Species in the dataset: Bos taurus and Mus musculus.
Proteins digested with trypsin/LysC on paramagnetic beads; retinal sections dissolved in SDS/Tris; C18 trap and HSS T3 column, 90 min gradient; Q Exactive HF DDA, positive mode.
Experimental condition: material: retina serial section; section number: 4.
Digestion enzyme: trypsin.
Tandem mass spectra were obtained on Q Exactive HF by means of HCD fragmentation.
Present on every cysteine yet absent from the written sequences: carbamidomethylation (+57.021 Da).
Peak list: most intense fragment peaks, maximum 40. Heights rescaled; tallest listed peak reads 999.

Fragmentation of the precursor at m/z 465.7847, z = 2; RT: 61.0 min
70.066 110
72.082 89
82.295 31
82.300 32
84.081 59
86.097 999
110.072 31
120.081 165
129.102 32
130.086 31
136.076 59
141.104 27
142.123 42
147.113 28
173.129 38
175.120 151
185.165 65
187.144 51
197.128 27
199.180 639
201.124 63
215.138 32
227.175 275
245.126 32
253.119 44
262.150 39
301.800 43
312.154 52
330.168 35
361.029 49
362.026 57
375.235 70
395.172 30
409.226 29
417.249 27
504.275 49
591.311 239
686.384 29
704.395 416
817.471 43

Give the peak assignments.
- y1+, 175.120
- y2+, 262.150
- y3+, 375.235
- y4+, 504.275
- y5+, 591.311
- y6+, 704.395
- y7+, 817.471
- b2+, 227.175
- y2-NH3+, 245.126
- y6-H2O+, 686.384
- a2+, 199.180
- internal LS-CO, 173.129
- internal LS, 201.124
- internal LSE-H2O, 312.154
- internal LSE, 330.168
- L/I immonium, 86.097

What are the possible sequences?
- ILLSELSR (0.95)
- LLLSEISR (0.05)
I/L variants: identical fragment masses.

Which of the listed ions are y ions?
y1, y2, y3, y4, y5, y6 and y7.

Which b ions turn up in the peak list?
b2.